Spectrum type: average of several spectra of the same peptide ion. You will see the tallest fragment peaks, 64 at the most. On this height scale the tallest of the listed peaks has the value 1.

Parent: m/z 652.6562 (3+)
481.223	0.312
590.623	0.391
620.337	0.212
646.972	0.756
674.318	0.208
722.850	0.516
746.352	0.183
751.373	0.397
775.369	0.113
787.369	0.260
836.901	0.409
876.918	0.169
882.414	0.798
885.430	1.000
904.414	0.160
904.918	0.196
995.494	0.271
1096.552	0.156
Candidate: WPVEPHNTIMMMQITK
Certainty: 0.99
Elemental formula: C87H138N22O23S3; Calculated monoisotopic mass: 1954.9467 Da; Share of listed intensity explained: 93%; Cleavages seen: 11 of 15; Order not shown by the fragments: M12-K16
Labelled peaks:
mz,ion
620.337,y5
751.373,y6
882.414,y7
995.494,y8
1096.552,y9
674.318,y11^2
722.850,y12^2
787.369,y13^2
836.901,y14^2
885.430,y15^2
590.623,y15^3
746.352,b6
481.223,b8^2
876.918,y15-NH3^2
646.972,precursor-NH3^3

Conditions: Biological source: Zea mays. The experiment used CID for fragmentation.